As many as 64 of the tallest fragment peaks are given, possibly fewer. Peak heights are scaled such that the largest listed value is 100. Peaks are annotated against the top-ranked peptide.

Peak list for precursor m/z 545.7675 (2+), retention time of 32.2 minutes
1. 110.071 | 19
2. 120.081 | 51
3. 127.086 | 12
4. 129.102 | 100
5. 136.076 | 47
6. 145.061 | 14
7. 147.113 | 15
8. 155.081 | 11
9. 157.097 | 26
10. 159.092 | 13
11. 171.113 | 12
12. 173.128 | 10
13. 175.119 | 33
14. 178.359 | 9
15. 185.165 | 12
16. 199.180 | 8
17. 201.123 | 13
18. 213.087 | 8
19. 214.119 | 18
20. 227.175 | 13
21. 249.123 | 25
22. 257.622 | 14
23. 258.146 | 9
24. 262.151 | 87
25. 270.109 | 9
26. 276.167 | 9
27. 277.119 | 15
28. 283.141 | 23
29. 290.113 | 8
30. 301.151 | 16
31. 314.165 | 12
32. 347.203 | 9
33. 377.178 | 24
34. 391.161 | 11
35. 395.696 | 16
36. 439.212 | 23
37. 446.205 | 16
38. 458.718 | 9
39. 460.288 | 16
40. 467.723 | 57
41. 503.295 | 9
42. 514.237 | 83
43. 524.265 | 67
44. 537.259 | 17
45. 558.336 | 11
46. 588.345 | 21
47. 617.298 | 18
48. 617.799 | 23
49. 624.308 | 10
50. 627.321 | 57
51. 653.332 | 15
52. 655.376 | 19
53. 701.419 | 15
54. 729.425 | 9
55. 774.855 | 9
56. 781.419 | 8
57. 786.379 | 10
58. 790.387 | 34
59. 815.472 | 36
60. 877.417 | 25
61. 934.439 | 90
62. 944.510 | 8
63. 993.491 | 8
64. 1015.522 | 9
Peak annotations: y1+ +R at 175.12, y2+ +S at 262.15, y3+ +D at 377.18, y4+ +H at 514.24, y4++ at 257.62, y5+ +I at 627.32, y5++ at 314.17, y6+ +Y at 790.39, y6++ at 395.70, y7+ +S at 877.42, y7++ at 439.21, y8+ +G at 934.44, y8++ at 467.72, b1+ +[Carbamyl]-I at 157.10, b2+ +G at 214.12, b3+ +S at 301.15, b3-H2O+ at 283.14, b4-H2O+ at 446.21, a1+ at 129.10, precursor-NH3++ at 537.26, internal-GS at 145.06, imm H at 110.07, imm Y at 136.08
Top hit: [Carbamyl]-IGSYIHDSR
Probability correct: 0.90
Modified residues: carbamylation on the N-terminus | Formula: C46H71N15O16 | Mass error: +0.1 ppm | Intensity explained: 58% | Backbone bonds with an ion: 8 of 8 | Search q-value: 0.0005 | Measured neutral mass: 1089.520 Da | Stretches of unproven order: none

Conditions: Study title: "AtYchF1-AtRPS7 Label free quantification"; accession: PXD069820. The sample originates from Arabidopsis thaliana. The sample: material: whole seedlings; time: 11 days old. Protease for the digest: trypsin. The fragmentation method was HCD, and the measurements were made on Orbitrap Fusion Lumos.